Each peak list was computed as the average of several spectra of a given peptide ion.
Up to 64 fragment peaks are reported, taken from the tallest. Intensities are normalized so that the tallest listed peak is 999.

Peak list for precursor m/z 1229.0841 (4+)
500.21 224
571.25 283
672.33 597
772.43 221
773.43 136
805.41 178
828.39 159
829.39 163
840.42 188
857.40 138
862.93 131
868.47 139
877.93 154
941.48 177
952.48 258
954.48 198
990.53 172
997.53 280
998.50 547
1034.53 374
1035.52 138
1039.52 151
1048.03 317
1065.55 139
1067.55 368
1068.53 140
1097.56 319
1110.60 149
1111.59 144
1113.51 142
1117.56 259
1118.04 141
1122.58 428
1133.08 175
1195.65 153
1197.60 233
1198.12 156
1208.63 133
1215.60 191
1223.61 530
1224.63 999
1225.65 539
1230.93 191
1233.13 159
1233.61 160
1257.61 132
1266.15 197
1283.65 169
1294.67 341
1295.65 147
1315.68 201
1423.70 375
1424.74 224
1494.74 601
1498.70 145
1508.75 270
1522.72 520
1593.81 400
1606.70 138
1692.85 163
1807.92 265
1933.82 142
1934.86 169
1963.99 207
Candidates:
1) RLGIEEGIELN[Deamidated]PPLFDLFLKN[Deamidated]DAMHDPMVNESYC[Carbamidomethyl]ETFGWVSK - toss-up, 55%
Interpreted peaks: 1113.51 -> y9, 1606.70 -> y13, 1933.82 -> y16, 868.47 -> b8, 997.53 -> b9, 1110.60 -> b10, 1225.65 -> b11, 840.42 -> b15^2+, 954.48 -> b17^2+, 1208.63 -> b11-NH3, 1197.60 -> b21-NH3^2+, 1424.74 -> b25-NH3^2+, 1224.63 -> precursor-H2O^4+, 571.25 -> int(PMVNE), 1111.59 -> b10 13C, 1198.12 -> b21-NH3^2+ 13C

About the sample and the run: Sample species: Escherichia coli. Peptide fragmentation: HCD.